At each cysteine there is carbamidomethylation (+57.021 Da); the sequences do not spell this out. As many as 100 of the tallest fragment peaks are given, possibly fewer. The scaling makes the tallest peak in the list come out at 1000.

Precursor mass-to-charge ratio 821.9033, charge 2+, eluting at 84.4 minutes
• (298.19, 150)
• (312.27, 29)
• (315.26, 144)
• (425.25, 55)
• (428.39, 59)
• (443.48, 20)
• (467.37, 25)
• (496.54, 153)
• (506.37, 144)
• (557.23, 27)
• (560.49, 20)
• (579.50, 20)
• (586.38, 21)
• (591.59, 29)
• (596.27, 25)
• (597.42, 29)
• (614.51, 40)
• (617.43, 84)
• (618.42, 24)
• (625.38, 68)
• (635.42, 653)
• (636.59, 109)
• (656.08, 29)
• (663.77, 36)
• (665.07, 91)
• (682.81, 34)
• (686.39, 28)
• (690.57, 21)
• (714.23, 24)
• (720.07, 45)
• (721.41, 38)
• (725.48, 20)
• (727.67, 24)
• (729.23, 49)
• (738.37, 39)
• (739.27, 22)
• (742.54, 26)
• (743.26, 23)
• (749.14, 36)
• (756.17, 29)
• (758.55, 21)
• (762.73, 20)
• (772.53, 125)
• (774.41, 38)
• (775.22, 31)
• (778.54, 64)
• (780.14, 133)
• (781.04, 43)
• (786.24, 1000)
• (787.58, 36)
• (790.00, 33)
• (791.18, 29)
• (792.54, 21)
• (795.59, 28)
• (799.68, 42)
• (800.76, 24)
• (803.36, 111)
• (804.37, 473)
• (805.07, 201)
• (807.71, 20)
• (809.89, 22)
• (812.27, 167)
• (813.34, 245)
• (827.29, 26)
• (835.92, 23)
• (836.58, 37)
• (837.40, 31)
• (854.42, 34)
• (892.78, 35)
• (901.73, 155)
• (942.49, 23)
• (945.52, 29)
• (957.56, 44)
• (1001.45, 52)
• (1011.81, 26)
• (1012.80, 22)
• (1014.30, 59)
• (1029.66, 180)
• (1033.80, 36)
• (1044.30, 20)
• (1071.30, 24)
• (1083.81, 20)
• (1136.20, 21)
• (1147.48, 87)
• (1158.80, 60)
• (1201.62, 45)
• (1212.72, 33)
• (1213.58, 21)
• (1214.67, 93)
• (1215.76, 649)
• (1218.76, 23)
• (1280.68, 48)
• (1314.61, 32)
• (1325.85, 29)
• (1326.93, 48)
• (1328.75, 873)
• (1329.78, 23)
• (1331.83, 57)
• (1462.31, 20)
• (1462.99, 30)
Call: WQIGEQEFEALMR[+6.0201] - 99%
Formula: C67[13C]6H109N19O22S; Calculated mass: 1641.7917 Da; Bond coverage: 10 of 12; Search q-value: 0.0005; From protein: Alpha-adducin (Add1, Q9QYC0); Location: 370-382; Residues the ladder does not order: W1-Q2, M12-R13
Interpreted peaks: b2-NH3 (298.19), y2 (312.27), b2 (315.26), y3 (425.25), b3 (428.39), b4-H2O (467.37), y4 (496.54), y8-H2O 2+ (506.37), a5 (586.38), b5-H2O (596.27), b5-NH3 (597.42), b5 (614.51), y5 (625.38), y11 2+ (665.07), b6-NH3 (725.48), b6 (742.54), y6 (772.53), parent-H2O 2+ (813.34), b7-NH3 (854.42), y7 (901.73), y8 (1029.66), b9 (1147.48), y9 (1158.80), b10-NH3 (1201.62), y10 (1215.76), b10 (1218.76), y11 (1328.75), y11 isotope (1329.78), b11 (1331.83)

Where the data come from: This sample is of Mus musculus origin. Experimental condition: strain: TtT/GF; material: cultured cells; silac mix: vehicle (light) and SB431542 TGFβ receptor I inhibitor (heavy); fraction: fraction 3. The enzyme used for digestion was trypsin. Recorded on LTQ Orbitrap. MS2 resolution: low (0.5 m/z tolerance).